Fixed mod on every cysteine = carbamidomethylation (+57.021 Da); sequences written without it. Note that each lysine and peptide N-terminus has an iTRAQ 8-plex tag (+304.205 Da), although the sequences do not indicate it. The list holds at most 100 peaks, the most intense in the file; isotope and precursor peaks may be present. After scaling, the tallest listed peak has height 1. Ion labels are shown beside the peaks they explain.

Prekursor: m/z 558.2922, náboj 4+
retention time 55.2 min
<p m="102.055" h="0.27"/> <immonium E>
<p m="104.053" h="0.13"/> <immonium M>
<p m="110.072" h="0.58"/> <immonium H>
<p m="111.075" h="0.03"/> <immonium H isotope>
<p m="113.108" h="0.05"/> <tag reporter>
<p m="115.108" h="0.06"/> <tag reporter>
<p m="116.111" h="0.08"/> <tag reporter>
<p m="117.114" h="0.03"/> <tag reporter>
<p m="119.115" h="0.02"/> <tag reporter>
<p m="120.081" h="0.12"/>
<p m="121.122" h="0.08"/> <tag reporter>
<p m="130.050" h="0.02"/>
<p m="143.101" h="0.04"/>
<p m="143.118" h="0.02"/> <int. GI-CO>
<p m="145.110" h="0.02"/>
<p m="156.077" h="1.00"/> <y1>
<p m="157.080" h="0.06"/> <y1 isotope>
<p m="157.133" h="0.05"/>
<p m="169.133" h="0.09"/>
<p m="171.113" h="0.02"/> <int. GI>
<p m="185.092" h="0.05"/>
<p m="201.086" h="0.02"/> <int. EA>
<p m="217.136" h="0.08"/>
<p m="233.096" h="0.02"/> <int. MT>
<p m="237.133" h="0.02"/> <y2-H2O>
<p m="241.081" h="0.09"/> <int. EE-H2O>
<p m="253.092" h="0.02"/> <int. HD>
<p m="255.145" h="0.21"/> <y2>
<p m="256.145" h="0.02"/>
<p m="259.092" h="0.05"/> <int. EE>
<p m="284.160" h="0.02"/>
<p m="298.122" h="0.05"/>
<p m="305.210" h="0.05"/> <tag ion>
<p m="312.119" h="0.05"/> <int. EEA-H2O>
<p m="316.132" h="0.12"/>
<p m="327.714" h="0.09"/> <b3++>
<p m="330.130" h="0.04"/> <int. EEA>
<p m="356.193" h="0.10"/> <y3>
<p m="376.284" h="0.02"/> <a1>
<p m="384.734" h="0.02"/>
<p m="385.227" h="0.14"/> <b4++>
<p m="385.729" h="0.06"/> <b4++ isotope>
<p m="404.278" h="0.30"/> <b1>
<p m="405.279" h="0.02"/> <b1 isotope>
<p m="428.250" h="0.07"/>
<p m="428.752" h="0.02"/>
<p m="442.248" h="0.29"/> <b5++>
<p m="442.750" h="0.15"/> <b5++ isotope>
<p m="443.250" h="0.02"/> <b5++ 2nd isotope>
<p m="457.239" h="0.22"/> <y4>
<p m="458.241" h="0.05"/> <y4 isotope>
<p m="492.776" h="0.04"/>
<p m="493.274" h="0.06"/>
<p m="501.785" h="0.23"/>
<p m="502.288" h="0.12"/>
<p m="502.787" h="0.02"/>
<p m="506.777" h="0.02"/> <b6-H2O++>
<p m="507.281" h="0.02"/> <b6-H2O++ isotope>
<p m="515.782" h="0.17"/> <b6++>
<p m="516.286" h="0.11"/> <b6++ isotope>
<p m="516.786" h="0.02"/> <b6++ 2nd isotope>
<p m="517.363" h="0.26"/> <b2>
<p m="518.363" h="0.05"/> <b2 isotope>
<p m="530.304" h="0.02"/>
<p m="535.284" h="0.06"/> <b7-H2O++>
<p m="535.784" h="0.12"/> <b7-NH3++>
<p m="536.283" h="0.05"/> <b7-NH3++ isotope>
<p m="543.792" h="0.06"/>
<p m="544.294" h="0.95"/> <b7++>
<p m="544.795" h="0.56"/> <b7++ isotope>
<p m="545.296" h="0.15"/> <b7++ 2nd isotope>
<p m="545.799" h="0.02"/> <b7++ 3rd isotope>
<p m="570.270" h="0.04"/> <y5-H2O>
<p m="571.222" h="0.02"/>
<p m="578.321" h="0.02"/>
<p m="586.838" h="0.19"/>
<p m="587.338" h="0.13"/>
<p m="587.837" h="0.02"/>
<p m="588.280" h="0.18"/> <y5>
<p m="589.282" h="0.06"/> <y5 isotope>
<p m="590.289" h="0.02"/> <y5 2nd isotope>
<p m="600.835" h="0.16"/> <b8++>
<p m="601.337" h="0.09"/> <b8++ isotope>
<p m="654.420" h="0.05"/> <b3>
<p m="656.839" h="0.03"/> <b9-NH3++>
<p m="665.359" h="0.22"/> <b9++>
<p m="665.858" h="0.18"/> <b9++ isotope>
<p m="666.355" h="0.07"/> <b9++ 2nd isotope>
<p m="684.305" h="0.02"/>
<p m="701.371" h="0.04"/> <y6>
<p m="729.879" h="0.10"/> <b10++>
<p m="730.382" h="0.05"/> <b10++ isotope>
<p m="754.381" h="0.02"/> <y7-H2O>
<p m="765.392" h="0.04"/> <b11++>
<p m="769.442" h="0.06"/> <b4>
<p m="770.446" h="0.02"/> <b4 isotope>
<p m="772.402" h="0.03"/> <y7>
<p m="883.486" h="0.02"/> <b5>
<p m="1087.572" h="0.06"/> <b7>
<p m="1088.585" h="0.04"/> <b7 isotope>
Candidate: VIHDNFGIEEALMTTVH (firm)
Theoretical neutral mass: 2229.1407 Da | Matched intensity: 83% | Peptide ends: one end was not made by the enzyme

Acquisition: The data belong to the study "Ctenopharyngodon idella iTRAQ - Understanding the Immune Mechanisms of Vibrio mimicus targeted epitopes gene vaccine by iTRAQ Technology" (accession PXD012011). Sample origin: Ctenopharyngodon idella. Digestion enzyme: trypsin. Mass spectrometer used: Q Exactive.